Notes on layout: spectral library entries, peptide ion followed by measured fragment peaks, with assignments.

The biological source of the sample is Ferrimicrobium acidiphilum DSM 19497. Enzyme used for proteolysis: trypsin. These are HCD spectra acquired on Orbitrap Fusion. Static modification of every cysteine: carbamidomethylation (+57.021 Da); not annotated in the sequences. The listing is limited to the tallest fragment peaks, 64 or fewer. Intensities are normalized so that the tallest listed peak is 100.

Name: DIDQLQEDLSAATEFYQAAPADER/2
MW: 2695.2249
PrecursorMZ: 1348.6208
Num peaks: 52
159.579 2
173.384 6
173.403 12
175.118 2 y1
180.747 2
206.202 2
229.117 3 b2
304.161 14 y2
419.192 3 y3
456.704 3
472.204 13 b4
557.293 3 a5
567.270 3 b5-H2O
585.288 13 b5
587.279 100 y5
614.273 4
651.983 3
658.317 39 y6
713.347 6 b6
729.351 21 y7
825.378 4
842.389 10 b7
857.411 21 y8
939.413 3 b8-H2O
957.415 14 b8
1020.477 21 y9
1052.482 3 b9-H2O
1054.470 4
1070.492 11 b9
1157.528 8 b10
1167.540 20 y10
1210.563 6 b11-H2O
1229.570 4
1281.595 4 b12-H2O
1296.591 14 y11
1299.611 10 b12
1364.648 3
1383.653 4
1397.634 31 y12
1468.664 31 y13
1470.650 6
1511.691 4 b14-H2O
1539.707 21 y14
1626.739 30 y15
1676.771 4 b15
1686.891 6
1739.804 9 y16
1740.815 11 y16 iso1
1854.853 10 y17
1983.887 7 y18
1984.871 10
1985.928 4
Certainty: firm, 99%

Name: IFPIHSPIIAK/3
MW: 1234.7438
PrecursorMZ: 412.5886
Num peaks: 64
120.081 80 imm(F)
129.102 18 y1-H2O
130.086 12 y1-NH3
147.113 25 y1
183.149 55 PI-CO internal
200.140 6 y2-H2O
211.144 18 PI internal
217.134 6 FP-CO internal
218.150 29 y2
225.099 12 HS internal
233.165 100 a2
245.129 7 FP internal
251.151 7 IH internal
261.161 18 b2
271.190 4 y5++
279.146 9
298.177 7 SPI internal
309.193 6
319.869 4
323.191 3
324.229 5 PII internal
325.872 4 y9+++
331.235 14 y3
348.204 16 PIH internal
366.178 11
374.230 20 y7-H2O++
383.236 69 y7++
395.267 4 PIIA internal
407.242 3
417.226 3
430.772 5 y8-H2O++
435.237 18 PIHS internal
439.778 13 y8++
444.319 3 y4
444.770 13
479.299 12 y9-H2O++
482.299 3
488.305 47 y9++
495.272 3 FPIH internal
520.325 3
530.310 5
532.291 2 PIHSP internal
541.373 32 y5
548.321 9
552.835 3 y10-H2O++
561.839 17 y10++
582.305 3
601.348 4
610.394 3 y6-H2O
619.358 7
627.363 4
628.404 42 y6
645.374 16 PIHSPI internal
740.447 6
747.453 12 y7-H2O
758.458 7
765.463 56 y7
792.441 4 b7
811.483 3
829.495 5
878.546 12 y8
888.529 2
905.526 4 b8
976.571 3
Certainty: firm, 99%

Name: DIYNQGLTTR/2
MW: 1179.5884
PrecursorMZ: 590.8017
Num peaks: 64
136.076 56 imm(Y)
143.118 4
173.391 10
175.119 7 y1
183.113 3
201.124 93 a2
207.113 9
221.093 6
229.119 24 b2
233.092 3
235.108 4
243.110 4 NQ internal
250.119 4 YN-CO internal
261.089 4
276.167 7 y2
278.114 15 YN internal
295.141 2
329.190 3 y6-H2O++
329.684 2 y6-NH3++
346.180 2
347.160 3
377.215 25 y3
377.696 3
389.148 3
392.182 6 b3
395.214 3 y7++
406.173 5 YNQ internal
446.166 2
450.713 3
468.234 6 y8-NH3++
476.746 5 y8++
490.299 10 y4
506.224 3 b4
514.231 3
538.778 2
547.322 69 y5
556.273 5
582.293 3 prec-NH3++
593.275 2
630.291 2
649.828 3
657.370 3 y6-H2O
658.357 9 y6-NH3
674.278 2 b6-NH3
675.380 47 y6
685.354 3
704.318 3
735.863 3
754.387 4
755.379 5
759.837 2
772.397 13 y7-NH3
778.375 2
783.361 3
789.423 85 y7
791.391 3
800.391 6
935.460 21 y8-NH3
952.485 100 y8
963.452 9
1071.462 2
1073.455 2
1075.541 3
1076.540 9
Certainty: firm, 99%

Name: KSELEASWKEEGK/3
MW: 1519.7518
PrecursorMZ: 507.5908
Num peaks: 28
129.102 32 y1-H2O
152.165 7
171.814 7
173.380 16
173.397 100
204.135 22 y2
217.081 11 SE internal
271.284 8
290.125 7
462.222 14 y4
467.735 22 y8++
501.587 14 prec-H2O+++
501.919 73 prec-NH3+++
528.016 11
587.301 12 b5
590.312 15 y5
659.315 10 b11++
659.818 12 b11++ iso1
687.834 14 b12++
696.839 68 y12++
697.340 76 y12++ iso1
701.837 10
702.338 11
776.387 11 y6
863.421 16 y7
864.435 13
934.469 15 y8
1063.513 14 y9
Certainty: firm, 99%